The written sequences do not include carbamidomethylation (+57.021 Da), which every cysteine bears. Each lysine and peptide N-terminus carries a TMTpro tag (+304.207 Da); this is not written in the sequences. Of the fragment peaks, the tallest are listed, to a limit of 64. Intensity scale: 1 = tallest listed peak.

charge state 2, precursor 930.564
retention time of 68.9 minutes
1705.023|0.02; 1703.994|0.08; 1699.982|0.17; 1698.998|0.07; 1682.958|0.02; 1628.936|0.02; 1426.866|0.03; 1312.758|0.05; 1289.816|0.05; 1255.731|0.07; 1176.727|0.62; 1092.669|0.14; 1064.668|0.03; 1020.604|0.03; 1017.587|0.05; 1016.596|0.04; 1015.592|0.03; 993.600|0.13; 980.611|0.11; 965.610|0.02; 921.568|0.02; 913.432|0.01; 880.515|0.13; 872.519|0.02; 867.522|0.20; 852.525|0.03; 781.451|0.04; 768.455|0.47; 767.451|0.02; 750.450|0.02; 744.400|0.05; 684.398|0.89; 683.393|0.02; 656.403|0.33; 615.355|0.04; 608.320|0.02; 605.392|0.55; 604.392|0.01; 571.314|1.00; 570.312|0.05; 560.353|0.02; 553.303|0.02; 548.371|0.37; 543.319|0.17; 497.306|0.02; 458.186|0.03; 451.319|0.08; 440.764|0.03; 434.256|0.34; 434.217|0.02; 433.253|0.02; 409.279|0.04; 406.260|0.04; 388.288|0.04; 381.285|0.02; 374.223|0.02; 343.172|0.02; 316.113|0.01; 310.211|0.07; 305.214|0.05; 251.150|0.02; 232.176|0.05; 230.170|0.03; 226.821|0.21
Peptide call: EHIPVLVYGPK
How sure: firm, 99%
Formula: C76[13C]14H144N16[15N]4O21
Monoisotopic mass: 1859.1166 Da
Intensity explained: 83%
Bond coverage: 10 of 10
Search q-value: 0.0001
Measured neutral mass: 1859.113 Da
Residues the ladder does not order: none
Annotated peaks: 451.319 -> y1; 548.371 -> y2; 605.392 -> y3; 768.455 -> y4; 867.522 -> y5; 980.611 -> y6; 1176.727 -> y8; 1289.816 -> y9; 1426.866 -> y10; 434.256 -> b1; 571.314 -> b2; 684.398 -> b3; 781.451 -> b4; 880.515 -> b5; 440.764 -> b5^2; 993.600 -> b6; 497.306 -> b6^2; 1092.669 -> b7; 1255.731 -> b8; 1312.758 -> b9; 553.303 -> b2-H2O; 406.260 -> a1; 543.319 -> a2; 656.403 -> a3; 852.525 -> a5; 965.610 -> a6; 1064.668 -> a7; 251.150 -> int(HI); 310.211 -> int(IPV); 409.279 -> int(PVLV); 305.214 -> intact tag

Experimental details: Enzymatic digestion was performed using trypsin. Which instrument? Orbitrap Fusion Lumos.